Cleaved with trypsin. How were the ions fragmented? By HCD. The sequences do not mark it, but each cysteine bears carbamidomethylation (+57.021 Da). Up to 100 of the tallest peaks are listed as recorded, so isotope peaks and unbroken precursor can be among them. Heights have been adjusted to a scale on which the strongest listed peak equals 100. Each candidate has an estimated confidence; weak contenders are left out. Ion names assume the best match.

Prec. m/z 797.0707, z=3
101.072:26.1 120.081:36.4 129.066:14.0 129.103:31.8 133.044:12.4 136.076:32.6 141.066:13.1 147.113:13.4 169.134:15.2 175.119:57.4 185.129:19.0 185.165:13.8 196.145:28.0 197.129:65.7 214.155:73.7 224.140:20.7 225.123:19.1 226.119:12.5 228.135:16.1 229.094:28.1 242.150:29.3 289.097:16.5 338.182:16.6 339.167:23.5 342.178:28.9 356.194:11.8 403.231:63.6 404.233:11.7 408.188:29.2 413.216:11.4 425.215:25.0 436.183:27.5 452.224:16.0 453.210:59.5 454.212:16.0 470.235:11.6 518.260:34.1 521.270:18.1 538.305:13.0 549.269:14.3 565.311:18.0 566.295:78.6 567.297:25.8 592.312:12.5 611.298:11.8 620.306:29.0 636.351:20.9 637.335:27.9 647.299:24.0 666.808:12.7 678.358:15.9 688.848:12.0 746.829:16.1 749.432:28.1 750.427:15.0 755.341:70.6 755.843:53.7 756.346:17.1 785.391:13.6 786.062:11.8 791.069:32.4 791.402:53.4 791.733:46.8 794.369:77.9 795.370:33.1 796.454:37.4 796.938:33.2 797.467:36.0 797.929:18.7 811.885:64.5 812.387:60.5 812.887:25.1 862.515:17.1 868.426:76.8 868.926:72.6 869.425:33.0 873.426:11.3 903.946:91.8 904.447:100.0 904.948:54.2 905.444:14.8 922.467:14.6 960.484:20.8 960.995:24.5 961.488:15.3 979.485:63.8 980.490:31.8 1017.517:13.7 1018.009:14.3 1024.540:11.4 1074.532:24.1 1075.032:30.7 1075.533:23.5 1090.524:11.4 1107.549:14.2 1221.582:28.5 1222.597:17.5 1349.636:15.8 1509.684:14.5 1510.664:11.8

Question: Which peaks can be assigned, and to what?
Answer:
| m/z | ion |
|---|---|
| 101.072 | a1 |
| 120.081 | F immonium |
| 133.044 | C(cam) immonium |
| 175.119 | y1 |
| 185.129 | int(LA) |
| 214.155 | a2 |
| 224.140 | b2-H2O |
| 225.123 | b2-NH3 |
| 228.135 | int(LN) |
| 229.094 | int(NN) |
| 242.150 | b2 |
| 289.097 | int(CQ) |
| 338.182 | b3-H2O |
| 339.167 | b3-NH3 |
| 342.178 | int(LNN) |
| 356.194 | b3 |
| 403.231 | y3 |
| 404.233 | y3 13C |
| 413.216 | int(NNLA) |
| 452.224 | b4-H2O |
| 453.210 | b4-NH3 |
| 454.212 | b4-NH3 13C |
| 470.235 | b4 |
| 518.260 | y4 |
| 565.311 | b5-H2O |
| 566.295 | b5-NH3 |
| 567.297 | b5-NH3 13C |
| 611.298 | y10^2 |
| 636.351 | b6-H2O |
| 637.335 | b6-NH3 |
| 647.299 | y5 |
| 666.808 | y11-NH3^2 |
| 746.829 | y12-NH3^2 |
| 749.432 | b7-H2O |
| 755.341 | y12^2 |
| 755.843 | y12^2 13C |
| 756.346 | y12^2 13C2 |
| 791.069 | precursor-H2O^3 |
| 791.402 | precursor-NH3^3 |
| 791.733 | precursor-NH3^3 13C |
| 794.369 | y6 |
| 795.370 | y6 13C |
| 811.885 | y13^2 |
| 812.387 | y13^2 13C |
| 812.887 | y13^2 13C2 |
| 862.515 | b8-H2O |
| 868.426 | y14^2 |
| 868.926 | y14^2 13C |
| 869.425 | y14^2 13C2 |
| 903.946 | y15^2 |
| 904.447 | y15^2 13C |
| 904.948 | y15^2 13C2 |
| 905.444 | y15^2 13C3 |
| 922.467 | y7 |
| 960.484 | y16^2 |
| 979.485 | y8 |
| 980.490 | y8 13C |
| 1017.517 | y17^2 |
| 1074.532 | y18^2 |
| 1075.032 | y18^2 13C |
| 1075.533 | y18^2 13C2 |
| 1090.524 | y9-NH3 |
| 1107.549 | y9 |
| 1221.582 | y10 |
| 1349.636 | y11 |
| 1509.684 | y12 |

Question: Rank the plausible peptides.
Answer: QLNNLALLCQNQGKFEDVER
Confidence: 0.99

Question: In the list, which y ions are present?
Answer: y1, y3, y4, y5, y6, y7, y8, y9, y10, y11, y12, y13, y14, y15, y16, y17 and y18.

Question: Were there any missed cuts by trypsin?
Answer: Missed sites: 1, after K14.

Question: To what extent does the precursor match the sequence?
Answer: By calculation the m/z is 797.0691, which means an error of +2.0 ppm.